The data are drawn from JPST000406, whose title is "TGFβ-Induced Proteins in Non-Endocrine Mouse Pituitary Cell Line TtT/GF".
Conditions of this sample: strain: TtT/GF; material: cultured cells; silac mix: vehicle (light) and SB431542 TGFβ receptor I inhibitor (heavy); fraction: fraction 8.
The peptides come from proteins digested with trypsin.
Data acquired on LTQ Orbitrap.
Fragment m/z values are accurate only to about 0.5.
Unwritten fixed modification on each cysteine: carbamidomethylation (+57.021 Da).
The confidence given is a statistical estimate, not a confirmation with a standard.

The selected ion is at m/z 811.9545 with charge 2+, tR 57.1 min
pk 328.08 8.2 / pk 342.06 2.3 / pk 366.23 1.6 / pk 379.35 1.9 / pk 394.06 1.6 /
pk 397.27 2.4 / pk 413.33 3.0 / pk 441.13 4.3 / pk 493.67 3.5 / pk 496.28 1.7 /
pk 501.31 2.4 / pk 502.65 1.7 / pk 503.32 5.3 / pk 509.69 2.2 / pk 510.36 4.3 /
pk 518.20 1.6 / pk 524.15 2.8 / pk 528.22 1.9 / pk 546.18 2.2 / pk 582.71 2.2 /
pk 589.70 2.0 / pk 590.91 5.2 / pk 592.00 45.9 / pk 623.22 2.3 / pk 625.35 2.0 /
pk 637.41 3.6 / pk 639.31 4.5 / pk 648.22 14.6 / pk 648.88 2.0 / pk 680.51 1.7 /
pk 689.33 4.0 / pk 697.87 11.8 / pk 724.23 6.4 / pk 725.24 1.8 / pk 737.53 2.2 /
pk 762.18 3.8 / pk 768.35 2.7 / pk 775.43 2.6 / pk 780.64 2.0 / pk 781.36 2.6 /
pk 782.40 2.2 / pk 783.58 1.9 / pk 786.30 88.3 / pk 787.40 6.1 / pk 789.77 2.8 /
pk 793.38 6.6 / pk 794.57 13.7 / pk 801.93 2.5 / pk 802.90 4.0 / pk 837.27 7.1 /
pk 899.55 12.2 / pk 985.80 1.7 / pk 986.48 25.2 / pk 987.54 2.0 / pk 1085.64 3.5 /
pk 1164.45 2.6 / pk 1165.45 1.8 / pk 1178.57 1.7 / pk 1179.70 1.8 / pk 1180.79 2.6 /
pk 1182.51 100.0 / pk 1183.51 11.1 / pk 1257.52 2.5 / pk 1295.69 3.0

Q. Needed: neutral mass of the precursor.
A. 1621.894 Da, the result of (m/z minus 1.00728) times 2.

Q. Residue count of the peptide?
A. Length: 15 residues.

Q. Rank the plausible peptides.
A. VEVLPVSLPGEHGQR[+6.0201] (0.99)

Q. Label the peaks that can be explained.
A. y3 = 366.23, y4 = 503.32, y6 = 689.33, y7 = 786.30, y8 = 899.55, y9 = 986.48, y9(2+) = 493.67, y10 = 1085.64, y11 = 1182.51, y11(2+) = 592.00, y12 = 1295.69, y12(2+) = 648.22, y13(2+) = 697.87, b3 = 328.08, b4 = 441.13, b6 = 637.41, b7 = 724.23, b8 = 837.27, b12 = 1257.52, y7-H2O = 768.35, y11-H2O = 1164.45, a4 = 413.33, a5 = 510.36, prec-H2O(2+) = 802.90, b7 isotope = 725.24, y7 isotope = 787.40, y9 isotope = 987.54, y11 isotope = 1183.51

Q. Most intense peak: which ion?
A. m/z 1182.51: y11, the last 11 residues (PVSLPGEHGQR), charge 1+.

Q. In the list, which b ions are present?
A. b3, b4, b6, b7, b8 and b12.